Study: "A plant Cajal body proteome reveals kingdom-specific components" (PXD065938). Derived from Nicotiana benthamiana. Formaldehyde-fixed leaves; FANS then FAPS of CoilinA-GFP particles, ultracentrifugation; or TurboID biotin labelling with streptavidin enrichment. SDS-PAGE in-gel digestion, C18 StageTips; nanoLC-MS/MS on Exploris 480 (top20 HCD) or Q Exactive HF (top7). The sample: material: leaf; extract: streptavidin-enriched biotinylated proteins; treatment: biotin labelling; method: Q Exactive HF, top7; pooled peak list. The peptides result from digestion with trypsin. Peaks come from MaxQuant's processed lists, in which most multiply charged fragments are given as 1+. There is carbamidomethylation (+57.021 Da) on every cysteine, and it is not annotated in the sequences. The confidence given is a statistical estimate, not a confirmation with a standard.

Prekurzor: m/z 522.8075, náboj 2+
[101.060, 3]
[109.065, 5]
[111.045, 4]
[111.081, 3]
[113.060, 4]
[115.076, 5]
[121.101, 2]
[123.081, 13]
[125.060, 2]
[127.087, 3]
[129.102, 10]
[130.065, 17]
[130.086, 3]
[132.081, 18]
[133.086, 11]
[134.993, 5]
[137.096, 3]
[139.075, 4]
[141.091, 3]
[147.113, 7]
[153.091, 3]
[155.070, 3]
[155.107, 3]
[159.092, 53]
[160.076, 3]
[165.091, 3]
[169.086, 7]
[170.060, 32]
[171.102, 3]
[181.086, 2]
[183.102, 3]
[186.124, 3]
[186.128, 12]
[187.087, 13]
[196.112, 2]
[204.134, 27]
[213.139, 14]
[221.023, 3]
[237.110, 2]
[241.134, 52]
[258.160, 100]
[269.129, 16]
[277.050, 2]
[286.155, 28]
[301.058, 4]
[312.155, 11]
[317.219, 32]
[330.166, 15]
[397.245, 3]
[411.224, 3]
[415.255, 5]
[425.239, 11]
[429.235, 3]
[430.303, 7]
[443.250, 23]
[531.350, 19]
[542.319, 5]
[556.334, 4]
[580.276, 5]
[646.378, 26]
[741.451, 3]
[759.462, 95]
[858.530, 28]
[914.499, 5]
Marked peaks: y1+ (147.11) | y2+ (204.13) | y3+ (317.22) | y4+ (430.30) | y5+ (531.35) | y6+ (646.38) | y7+ (759.46) | y8+ (858.53) | b2+ (286.16) | y1-H2O+ (129.10) | y1-NH3+ (130.09) | y2-H2O+ (186.12) | y7-H2O+ (741.45) | a2+ (258.16) | int. IDT-H2O (312.16) | int. IDT (330.17) | int. VIDT (429.24) | int. IDTI (443.25) | imm(W) (159.09)
Interpretation: WVIDTIIGK (99%)
Modifications: none
Calculated mass: 1043.6015 Da
Precursor error: -1.0 ppm
Intensity explained: 60%
Bonds covered: 8 of 8
Precursor neutral mass: 1043.600 Da
Order not shown by the fragments: none